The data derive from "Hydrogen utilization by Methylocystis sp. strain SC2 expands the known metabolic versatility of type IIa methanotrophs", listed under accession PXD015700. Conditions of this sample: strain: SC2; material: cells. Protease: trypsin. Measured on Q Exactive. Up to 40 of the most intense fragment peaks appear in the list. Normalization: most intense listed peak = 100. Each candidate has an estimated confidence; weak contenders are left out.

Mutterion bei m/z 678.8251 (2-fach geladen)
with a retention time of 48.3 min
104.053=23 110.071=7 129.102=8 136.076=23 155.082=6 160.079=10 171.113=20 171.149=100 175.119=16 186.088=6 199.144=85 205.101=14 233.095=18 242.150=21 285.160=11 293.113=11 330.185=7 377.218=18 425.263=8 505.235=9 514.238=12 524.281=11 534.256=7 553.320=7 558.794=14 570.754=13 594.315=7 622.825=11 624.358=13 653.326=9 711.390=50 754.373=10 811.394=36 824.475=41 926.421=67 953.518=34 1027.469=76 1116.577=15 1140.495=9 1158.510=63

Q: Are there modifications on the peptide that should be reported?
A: Nope.

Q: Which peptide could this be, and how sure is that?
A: VVMTDGTEFTTR
Confidence: confident, 99%

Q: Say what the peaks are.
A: imm(M) = 104.053; a2 = 171.149; y1 = 175.119; b2 = 199.144; int MT-CO = 205.101; int MT = 233.095; b3 = 330.185; y3 = 377.218; y9-H2O^2 = 505.235; y9^2 = 514.238; y4 = 524.281; y10-H2O^2 = 570.754; y5 = 653.326; y6 = 754.373; y7 = 811.394; y8 = 926.421; y9 = 1027.469; y10-H2O = 1140.495; y10 = 1158.510
Probable second peptide in the scan: LGAYEISAQHLR, charge 2, m/z 679.36; its peaks: b2 = 171.113; b3 = 242.150; y3 = 425.263; b5 = 534.256; y4 = 553.320; y5 = 624.358; y6 = 711.390; y7 = 824.475; y8 = 953.518; y9 = 1116.577